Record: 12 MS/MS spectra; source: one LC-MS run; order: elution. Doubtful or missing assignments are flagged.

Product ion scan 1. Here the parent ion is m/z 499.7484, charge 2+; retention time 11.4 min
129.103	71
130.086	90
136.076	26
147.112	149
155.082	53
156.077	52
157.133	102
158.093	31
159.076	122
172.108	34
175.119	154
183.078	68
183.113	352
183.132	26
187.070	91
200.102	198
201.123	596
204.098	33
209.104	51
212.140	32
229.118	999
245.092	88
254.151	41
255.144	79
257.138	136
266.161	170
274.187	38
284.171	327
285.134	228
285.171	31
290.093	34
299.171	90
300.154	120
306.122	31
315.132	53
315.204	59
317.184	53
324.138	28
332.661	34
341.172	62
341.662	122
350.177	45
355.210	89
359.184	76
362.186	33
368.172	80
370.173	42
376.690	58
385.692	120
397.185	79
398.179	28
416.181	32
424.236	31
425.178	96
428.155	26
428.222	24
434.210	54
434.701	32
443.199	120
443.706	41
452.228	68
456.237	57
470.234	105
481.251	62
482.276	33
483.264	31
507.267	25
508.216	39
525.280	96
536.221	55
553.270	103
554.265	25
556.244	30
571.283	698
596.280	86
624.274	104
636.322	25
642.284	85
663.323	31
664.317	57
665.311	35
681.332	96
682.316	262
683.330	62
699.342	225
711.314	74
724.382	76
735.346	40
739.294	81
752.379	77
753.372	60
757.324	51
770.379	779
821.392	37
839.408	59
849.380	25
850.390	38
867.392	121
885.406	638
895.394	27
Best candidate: LDAQTS[Formyl]AHK
Certainty: fairly confident, 85%
Mods: formylation on S6
What each peak is: 129.103: y1-H2O | 130.086: y1-NH3 | 147.112: y1 | 159.076: int(DA-CO) | 172.108: int(AQ-CO) | 187.070: int(DA) | 200.102: int(AQ) | 201.123: a2 | 209.104: int(AH) | 229.118: b2 | 266.161: y2-H2O | 284.171: y2 | 300.154: b3 | 315.132: int(DAQ) | 341.172: y6-H2O^2 | 341.662: y6-NH3^2 | 350.177: y6^2 | 355.210: y3 | 376.690: y7-H2O^2 | 385.692: y7^2 | 425.178: int(TS[Formyl]AH) | 452.228: y4-H2O | 470.234: y4 | 553.270: y5-H2O | 571.283: y5 | 681.332: y6-H2O | 682.316: y6-NH3 | 699.342: y6 | 770.379: y7 | 867.392: y8-H2O | 885.406: y8

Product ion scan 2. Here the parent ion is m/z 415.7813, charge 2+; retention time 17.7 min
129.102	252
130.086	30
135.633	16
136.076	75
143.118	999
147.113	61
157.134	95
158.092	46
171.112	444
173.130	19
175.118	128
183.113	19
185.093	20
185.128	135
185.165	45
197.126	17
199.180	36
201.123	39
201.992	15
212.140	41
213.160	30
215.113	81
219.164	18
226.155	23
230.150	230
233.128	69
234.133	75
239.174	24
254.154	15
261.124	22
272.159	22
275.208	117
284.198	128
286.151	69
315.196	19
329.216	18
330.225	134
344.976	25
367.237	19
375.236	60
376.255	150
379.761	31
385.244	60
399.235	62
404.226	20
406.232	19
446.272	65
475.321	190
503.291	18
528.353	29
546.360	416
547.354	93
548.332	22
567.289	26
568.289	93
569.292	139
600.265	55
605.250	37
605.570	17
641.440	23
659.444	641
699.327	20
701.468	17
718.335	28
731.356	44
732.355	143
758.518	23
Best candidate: AVLAVTKK selected as M+1
Certainty: confident, 99%
Mods: none
What each peak is: 129.102: y1-H2O | 130.086: y1-NH3 | 143.118: a2 | 147.113: y1 | 157.134: int(LA-CO) | 171.112: b2 | 173.130: int(VT-CO) | 183.113: int(VT-H2O) | 185.128: int(LA) | 185.165: int(VL-CO) | 201.123: int(VT) | 212.140: int(TK-H2O) | 213.160: int(VL) | 230.150: int(TK) | 272.159: int(AVT) | 275.208: y2 | 284.198: b3 | 329.216: int(VTK) | 330.225: y6^2 | 376.255: y3 | 379.761: y7^2 | 385.244: int(LAVT) | 475.321: y4 | 528.353: y5-H2O | 546.360: y5 | 641.440: y6-H2O | 659.444: y6 | 758.518: y7

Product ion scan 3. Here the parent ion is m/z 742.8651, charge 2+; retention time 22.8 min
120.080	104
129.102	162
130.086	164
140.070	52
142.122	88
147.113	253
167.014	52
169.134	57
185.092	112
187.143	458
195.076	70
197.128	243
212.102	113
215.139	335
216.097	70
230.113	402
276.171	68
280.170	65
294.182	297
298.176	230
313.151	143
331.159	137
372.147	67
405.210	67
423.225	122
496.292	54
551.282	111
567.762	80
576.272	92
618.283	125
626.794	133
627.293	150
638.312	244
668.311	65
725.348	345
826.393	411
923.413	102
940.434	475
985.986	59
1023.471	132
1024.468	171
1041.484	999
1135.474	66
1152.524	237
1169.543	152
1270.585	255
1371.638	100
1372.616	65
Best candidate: LTTQTNTSSQEFK
Certainty: leaning, 75%
What each peak is: 120.080: imm F | 129.102: y1-H2O | 130.086: y1-NH3 | 147.113: y1 | 187.143: a2 | 197.128: b2-H2O | 212.102: int(TQ-H2O) | 215.139: b2 | 216.097: int(TN) | 230.113: int(TQ) | 276.171: y2-H2O | 294.182: y2 | 298.176: b3-H2O | 313.151: int(TTQ-H2O) | 331.159: int(TTQ) | 405.210: y3-H2O | 423.225: y3 | 551.282: y4 | 576.272: y10-H2O^2 | 626.794: y11-H2O^2 | 627.293: y11-H2O^2+i | 638.312: y5 | 725.348: y6 | 826.393: y7 | 923.413: y8-NH3 | 940.434: y8 | 1023.471: y9-H2O | 1041.484: y9 | 1152.524: y10-NH3 | 1169.543: y10 | 1270.585: y11 | 1371.638: y12

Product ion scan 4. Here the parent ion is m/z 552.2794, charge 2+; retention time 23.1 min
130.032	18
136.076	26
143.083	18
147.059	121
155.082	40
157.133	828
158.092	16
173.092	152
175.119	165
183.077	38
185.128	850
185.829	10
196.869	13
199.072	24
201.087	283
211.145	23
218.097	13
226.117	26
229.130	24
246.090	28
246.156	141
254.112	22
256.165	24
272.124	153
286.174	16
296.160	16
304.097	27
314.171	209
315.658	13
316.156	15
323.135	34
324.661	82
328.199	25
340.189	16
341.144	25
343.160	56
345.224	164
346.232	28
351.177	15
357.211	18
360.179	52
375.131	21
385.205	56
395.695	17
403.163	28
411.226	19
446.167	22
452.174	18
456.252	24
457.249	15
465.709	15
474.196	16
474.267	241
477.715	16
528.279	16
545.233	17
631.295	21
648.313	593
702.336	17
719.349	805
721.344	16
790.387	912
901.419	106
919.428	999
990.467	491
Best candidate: LAEAAC[Propionamide]EVAR
Certainty: fairly confident, 90%
Mods: propionamide on C6
What each peak is: 143.083: int(AA) | 157.133: a2 | 158.092: y1-NH3 | 173.092: int(AE-CO) | 175.119: y1 | 183.077: int(AE-H2O) | 185.128: b2 | 201.087: int(AE) | 218.097: int(AC[Propionamide]-CO) | 229.130: y2-NH3 | 246.090: int(AC[Propionamide]) | 246.156: y2 | 254.112: int(AEA-H2O) | 272.124: int(AEA) | 286.174: a3 | 296.160: b3-H2O | 304.097: int(C[Propionamide]E) | 314.171: b3 | 315.658: y5-H2O^2 | 324.661: y5^2 | 328.199: y3-NH3 | 343.160: int(AEAA) | 345.224: y3 | 351.177: y6-H2O^2 | 357.211: a4 | 360.179: y6^2 | 375.131: int(AC[Propionamide]E) | 385.205: b4 | 395.695: y7^2 | 403.163: int(C[Propionamide]EV) | 446.167: int(EAAC[Propionamide]) | 474.267: y4 | 648.313: y5 | 719.349: y6 | 790.387: y7 | 901.419: y8-H2O | 919.428: y8 | 990.467: y9

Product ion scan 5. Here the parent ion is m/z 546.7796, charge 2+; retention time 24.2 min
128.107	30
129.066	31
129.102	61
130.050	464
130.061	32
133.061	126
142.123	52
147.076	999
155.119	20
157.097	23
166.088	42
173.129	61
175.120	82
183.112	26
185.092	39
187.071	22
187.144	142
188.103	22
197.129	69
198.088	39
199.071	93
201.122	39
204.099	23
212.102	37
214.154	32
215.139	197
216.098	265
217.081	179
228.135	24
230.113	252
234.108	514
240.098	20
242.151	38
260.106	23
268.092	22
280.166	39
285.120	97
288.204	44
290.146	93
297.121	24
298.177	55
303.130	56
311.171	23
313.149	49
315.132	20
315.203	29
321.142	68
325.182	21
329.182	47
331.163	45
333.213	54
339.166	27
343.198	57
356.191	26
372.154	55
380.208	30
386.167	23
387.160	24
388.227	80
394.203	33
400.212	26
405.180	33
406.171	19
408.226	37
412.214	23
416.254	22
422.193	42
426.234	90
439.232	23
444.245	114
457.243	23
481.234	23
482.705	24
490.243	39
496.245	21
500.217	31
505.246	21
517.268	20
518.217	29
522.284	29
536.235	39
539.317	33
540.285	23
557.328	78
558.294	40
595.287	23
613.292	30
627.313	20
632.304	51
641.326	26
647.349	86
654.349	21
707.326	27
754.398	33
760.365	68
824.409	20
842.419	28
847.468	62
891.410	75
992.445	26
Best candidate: LTTQINTSSQ
Certainty: confident, 99%
Mods: none
What each peak is: 129.066: y1-H2O | 130.050: y1-NH3 | 147.076: y1 | 187.144: a2 | 197.129: b2-H2O | 212.102: int(TQ-H2O) | 214.154: int(QI-CO) | 215.139: b2 | 216.098: y2-H2O | 217.081: y2-NH3 | 228.135: int(IN) | 230.113: int(TQ) | 234.108: y2 | 242.151: int(QI) | 298.177: b3-H2O | 303.130: y3-H2O | 311.171: int(INT-H2O) | 313.149: int(TTQ-H2O) | 321.142: y3 | 329.182: int(INT) | 331.163: int(TTQ) | 343.198: int(TQI) | 356.191: int(QIN) | 416.254: a4 | 422.193: y4 | 426.234: b4-H2O | 444.245: b4 | 457.243: int(TQIN) | 518.217: y5-H2O | 536.235: y5 | 539.317: b5-H2O | 557.328: b5 | 654.349: b6-NH3 | 842.419: b8-NH3

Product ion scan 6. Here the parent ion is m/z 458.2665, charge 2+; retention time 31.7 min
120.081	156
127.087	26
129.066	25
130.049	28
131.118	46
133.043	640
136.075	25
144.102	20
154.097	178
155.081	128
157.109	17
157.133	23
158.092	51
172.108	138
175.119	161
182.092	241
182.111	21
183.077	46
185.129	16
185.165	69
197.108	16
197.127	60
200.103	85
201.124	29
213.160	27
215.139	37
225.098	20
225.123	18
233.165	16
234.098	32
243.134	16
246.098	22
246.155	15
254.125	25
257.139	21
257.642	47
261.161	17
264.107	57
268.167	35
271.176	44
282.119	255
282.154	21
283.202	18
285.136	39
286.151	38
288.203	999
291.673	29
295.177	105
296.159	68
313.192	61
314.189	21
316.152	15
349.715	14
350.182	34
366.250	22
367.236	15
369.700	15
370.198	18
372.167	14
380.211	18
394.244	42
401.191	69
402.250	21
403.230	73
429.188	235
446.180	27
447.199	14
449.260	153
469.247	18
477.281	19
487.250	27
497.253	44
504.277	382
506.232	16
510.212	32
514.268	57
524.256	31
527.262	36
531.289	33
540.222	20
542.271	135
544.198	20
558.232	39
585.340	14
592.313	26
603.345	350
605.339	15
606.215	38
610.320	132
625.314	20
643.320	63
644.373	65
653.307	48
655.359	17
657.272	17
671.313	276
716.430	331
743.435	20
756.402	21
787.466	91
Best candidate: QALVTDLR
Certainty: confident, 99%
Mods: none
What each peak is: 157.109: y1-H2O | 157.133: int(AL-CO) | 158.092: y1-NH3 | 172.108: a2 | 175.119: y1 | 182.092: b2-H2O | 183.077: b2-NH3 | 185.129: int(AL) | 185.165: int(LV-CO) | 200.103: b2 | 201.124: int(VT) | 213.160: int(LV) | 271.176: y2-NH3 | 288.203: y2 | 295.177: b3-H2O | 296.159: b3-NH3 | 316.152: int(VTD) | 349.715: y6-H2O^2 | 403.230: y3 | 449.260: p-H2O^2 | 487.250: y4-NH3 | 504.277: y4 | 585.340: y5-H2O | 603.345: y5 | 610.320: b6-H2O | 716.430: y6 | 787.466: y7

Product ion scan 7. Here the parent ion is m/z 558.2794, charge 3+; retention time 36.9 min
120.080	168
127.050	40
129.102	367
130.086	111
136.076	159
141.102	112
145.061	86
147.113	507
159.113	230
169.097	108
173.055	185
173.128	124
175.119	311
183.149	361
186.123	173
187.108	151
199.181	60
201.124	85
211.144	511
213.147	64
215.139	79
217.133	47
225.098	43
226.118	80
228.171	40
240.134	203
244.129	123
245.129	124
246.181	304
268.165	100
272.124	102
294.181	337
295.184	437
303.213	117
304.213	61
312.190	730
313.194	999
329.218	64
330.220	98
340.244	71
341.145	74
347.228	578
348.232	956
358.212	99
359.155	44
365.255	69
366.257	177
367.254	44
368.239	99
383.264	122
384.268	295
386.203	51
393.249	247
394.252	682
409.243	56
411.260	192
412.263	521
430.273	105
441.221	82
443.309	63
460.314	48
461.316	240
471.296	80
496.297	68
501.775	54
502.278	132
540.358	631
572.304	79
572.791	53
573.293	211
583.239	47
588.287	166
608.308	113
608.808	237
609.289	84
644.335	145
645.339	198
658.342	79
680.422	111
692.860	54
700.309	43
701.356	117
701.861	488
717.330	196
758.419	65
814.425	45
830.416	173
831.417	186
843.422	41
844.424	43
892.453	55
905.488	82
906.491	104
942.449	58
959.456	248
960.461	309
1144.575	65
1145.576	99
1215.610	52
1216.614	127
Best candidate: DGVSVAK[Carbamidomethyl]EIEFEHR
Certainty: tentative, 40%
What each peak is: 120.080: imm F | 145.061: a2 | 173.055: b2 | 175.119: y1 | 244.129: a3 | 272.124: b3 | 341.145: b4-H2O | 359.155: b4 | 441.221: y3 | 572.791: y8^2 | 588.287: y4 | 608.308: y9^2 | 700.309: y5-NH3 | 701.356: y11^2 | 717.330: y5 | 830.416: y6 | 843.422: b8 | 844.424: b8+i | 959.456: y7 | 1144.575: y8 | 1215.610: y9

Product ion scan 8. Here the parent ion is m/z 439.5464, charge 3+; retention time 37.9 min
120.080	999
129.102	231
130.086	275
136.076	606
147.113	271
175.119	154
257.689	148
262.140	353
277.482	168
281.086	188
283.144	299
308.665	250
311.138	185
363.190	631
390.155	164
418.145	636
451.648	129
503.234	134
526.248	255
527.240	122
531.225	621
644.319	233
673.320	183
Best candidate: [Formyl]-DHHLIFYTDK
Certainty: fairly confident, 85%
Mods: formylation on the N-terminus
What each peak is: 120.080: imm F | 129.102: y1-H2O | 130.086: y1-NH3 | 136.076: imm Y | 147.113: y1 | 262.140: y2 | 281.086: b2 | 283.144: int(FY-CO) | 311.138: int(FY) | 363.190: y3 | 390.155: a3 | 418.145: b3 | 503.234: a4 | 526.248: y4 | 531.225: b4 | 644.319: b5 | 673.320: y5

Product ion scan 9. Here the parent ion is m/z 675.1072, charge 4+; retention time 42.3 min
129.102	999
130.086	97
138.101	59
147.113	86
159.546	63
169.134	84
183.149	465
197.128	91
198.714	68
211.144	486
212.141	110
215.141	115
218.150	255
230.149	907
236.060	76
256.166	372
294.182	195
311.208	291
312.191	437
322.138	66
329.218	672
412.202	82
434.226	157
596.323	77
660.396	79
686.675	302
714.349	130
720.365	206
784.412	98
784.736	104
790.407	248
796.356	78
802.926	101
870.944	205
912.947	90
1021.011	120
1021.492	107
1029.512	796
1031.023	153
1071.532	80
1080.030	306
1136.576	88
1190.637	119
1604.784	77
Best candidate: TKVPLTPGYHGVEQSEEK[Carbamidomethyl]LLSEAK
Certainty: tentative, 45%
Other possibilities: TKVPLTPGYHGVEQSEE[Carbamidomethyl]KLLSEAK - doubtful, 10%; TKVPLTPGYHGVEQSE[Carbamidomethyl]EKLLSEAK - doubtful, 10%; TKVPLTPGYH[Carbamidomethyl]GVEQSEEKLLSEAK - doubtful, 5%
Too few site-determining ions to place the modification firmly.
What each peak is, taking the likeliest candidate: 129.102: y1-H2O | 130.086: y1-NH3 | 147.113: y1 | 169.134: int(VP-CO) | 183.149: int(PL-CO) | 197.128: int(VP) | 211.144: int(PL) | 212.141: b2-H2O | 215.141: int(LT) | 218.150: y2 | 230.149: b2 | 311.208: b3-H2O | 312.191: b3-NH3 | 329.218: b3 | 434.226: y4 | 660.396: y6 | 686.675: y18^3 | 720.365: y19^3 | 784.412: b21^3 | 790.407: y21^3 | 870.944: y15^2 | 1021.011: y18-NH3^2 | 1029.512: y18^2 | 1071.532: y19-NH3^2 | 1080.030: y19^2 | 1136.576: y20^2 | 1190.637: y10

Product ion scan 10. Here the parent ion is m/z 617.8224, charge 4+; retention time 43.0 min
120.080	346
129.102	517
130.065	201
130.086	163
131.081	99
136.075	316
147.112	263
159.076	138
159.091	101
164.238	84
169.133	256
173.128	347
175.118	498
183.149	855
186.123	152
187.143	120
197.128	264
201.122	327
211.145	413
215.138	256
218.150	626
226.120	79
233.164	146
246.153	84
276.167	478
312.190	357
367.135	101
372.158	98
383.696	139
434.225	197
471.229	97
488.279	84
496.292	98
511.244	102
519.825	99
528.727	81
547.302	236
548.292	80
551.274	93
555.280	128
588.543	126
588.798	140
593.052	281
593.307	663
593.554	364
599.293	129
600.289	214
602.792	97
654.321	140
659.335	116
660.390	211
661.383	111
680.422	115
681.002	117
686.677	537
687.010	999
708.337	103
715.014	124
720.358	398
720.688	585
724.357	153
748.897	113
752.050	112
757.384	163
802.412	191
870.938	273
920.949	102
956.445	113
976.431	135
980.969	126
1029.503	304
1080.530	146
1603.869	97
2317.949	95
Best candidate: VPLTPGYHGVEQSEEK[Carbamidomethyl]LLSEAK
Certainty: tentative, 45%
Other possibilities: VPLTPGYHGVEQSEE[Carbamidomethyl]KLLSEAK - doubtful, 10%; VPLTPGYHGVEQSE[Carbamidomethyl]EKLLSEAK - doubtful, 10%; VPLTPGYHGVE[Carbamidomethyl]QSEEKLLSEAK - doubtful, 10%
Too few site-determining ions to place the modification firmly.
What each peak is, taking the likeliest candidate: 129.102: y1-H2O | 130.086: y1-NH3 | 136.075: imm Y | 147.112: y1 | 169.133: a2 | 197.128: b2 | 201.122: y2-NH3 | 218.150: y2 | 312.190: int(PLT) | 434.225: y4 | 547.302: y5 | 593.052: y21^4 | 593.307: y21^4+i | 593.554: y21^4+2i | 654.321: y17^3 | 660.390: y6 | 686.677: y18^3 | 687.010: y18^3+i | 720.358: y19^3 | 720.688: y19^3+i | 724.357: y12^2 | 802.412: y14^2 | 870.938: y15^2 | 980.969: y17^2 | 1029.503: y18^2

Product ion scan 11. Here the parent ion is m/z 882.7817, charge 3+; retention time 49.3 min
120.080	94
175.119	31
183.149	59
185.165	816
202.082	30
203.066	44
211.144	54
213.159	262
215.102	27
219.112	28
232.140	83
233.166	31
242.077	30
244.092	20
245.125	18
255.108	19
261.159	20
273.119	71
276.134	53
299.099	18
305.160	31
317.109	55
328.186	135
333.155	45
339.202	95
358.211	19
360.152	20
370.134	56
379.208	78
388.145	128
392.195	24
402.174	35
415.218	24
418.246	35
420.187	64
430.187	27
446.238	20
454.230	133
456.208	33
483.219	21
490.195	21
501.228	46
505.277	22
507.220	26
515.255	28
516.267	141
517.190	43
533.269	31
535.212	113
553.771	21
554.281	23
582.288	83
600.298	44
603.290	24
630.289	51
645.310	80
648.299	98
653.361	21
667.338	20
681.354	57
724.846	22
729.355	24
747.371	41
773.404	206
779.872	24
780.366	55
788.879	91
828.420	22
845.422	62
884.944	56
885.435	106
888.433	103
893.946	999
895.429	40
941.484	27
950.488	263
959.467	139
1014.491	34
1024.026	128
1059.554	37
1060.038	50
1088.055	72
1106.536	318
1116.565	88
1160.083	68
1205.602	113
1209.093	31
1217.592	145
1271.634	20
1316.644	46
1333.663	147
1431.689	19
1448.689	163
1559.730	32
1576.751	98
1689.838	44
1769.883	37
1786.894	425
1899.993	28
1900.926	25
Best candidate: LVDSGGAFLPLQDQVFADKEHFGR
Certainty: confident, 99%
Mods: none
What each peak is: 120.080: imm F | 175.119: y1 | 183.149: int(LP-CO) | 185.165: a2 | 202.082: int(SGG) | 203.066: int(DS) | 211.144: int(LP) | 213.159: b2 | 215.102: int(VD) | 219.112: int(AF) | 232.140: y2 | 233.166: int(FL-CO) | 244.092: int(QD) | 261.159: int(FL) | 273.119: int(SGGA) | 276.134: int(GAF) | 317.109: int(DSGG) | 328.186: b3 | 333.155: int(GGAF) | 339.202: int(PLQ) | 358.211: int(FLP) | 379.208: y3 | 415.218: b4 | 446.238: int(QVFA) | 454.230: b5-H2O | 516.267: y4 | 553.771: y9^2 | 582.288: b7-H2O | 600.298: b7 | 645.310: y5 | 667.338: y11^2 | 681.354: int(PLQDQV) | 724.846: y12^2 | 729.355: b8-H2O | 747.371: b8 | 773.404: y6 | 779.872: y13-H2O^2 | 780.366: y13-NH3^2 | 788.879: y13^2 | 845.422: y14^2 | 884.944: y15-H2O^2 | 885.435: y15-NH3^2 | 888.433: y7 | 893.946: y15^2 | 941.484: y16-H2O^2 | 950.488: y16^2 | 959.467: y8 | 1024.026: y17^2 | 1088.055: y19^2 | 1106.536: y9 | 1116.565: y20^2 | 1160.083: y21^2 | 1205.602: y10 | 1217.592: y22^2 | 1316.644: y11-NH3 | 1333.663: y11 | 1448.689: y12 | 1559.730: y13-NH3 | 1576.751: y13 | 1689.838: y14 | 1786.894: y15

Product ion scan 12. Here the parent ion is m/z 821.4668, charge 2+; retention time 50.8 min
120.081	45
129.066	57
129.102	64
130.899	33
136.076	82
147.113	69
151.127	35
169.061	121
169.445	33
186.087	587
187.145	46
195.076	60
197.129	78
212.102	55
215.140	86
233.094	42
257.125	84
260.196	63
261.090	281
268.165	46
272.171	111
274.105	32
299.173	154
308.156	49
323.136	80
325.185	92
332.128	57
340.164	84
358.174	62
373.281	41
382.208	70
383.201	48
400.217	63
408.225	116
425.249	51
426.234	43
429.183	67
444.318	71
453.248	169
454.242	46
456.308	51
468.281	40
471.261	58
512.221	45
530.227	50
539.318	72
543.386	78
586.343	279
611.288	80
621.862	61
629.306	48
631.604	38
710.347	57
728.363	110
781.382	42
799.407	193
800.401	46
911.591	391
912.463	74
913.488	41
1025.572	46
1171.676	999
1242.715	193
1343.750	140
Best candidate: GQLTAP[Oxidation]M[Oxidation]PATVVAILK
Certainty: leaning, 75%
What each peak is: 129.102: y1-H2O | 147.113: y1 | 169.061: b2-NH3 | 186.087: b2 | 187.145: int(LT-CO) | 197.129: int(LT-H2O) | 215.140: int(LT) | 233.094: int(P[Oxidation]M[Oxidation]-CO) | 260.196: y2 | 261.090: int(P[Oxidation]M[Oxidation]) | 299.173: b3 | 332.128: int(AP[Oxidation]M[Oxidation]) | 373.281: y3 | 382.208: b4-H2O | 400.217: b4 | 429.183: int(AP[Oxidation]M[Oxidation]P) | 444.318: y4 | 453.248: b5-H2O | 468.281: int(PATVV) | 471.261: b5 | 530.227: int(P[Oxidation]M[Oxidation]PAT) | 539.318: int(PATVVA) | 543.386: y5 | 586.343: y11^2 | 621.862: y12^2 | 911.591: y9 | 1171.676: y11 | 1242.715: y12 | 1343.750: y13

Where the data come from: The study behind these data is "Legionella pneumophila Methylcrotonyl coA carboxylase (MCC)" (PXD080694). Species in the dataset: Legionella pneumophila subsp. pneumophila and Legionella pneumophila subsp. pneumophila str. Philadelphia 1. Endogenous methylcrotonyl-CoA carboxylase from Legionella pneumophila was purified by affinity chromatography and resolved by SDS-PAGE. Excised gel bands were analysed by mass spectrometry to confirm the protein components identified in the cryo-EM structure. Proteolysis: trypsin. Mass spectrometer: Orbitrap Exploris 240.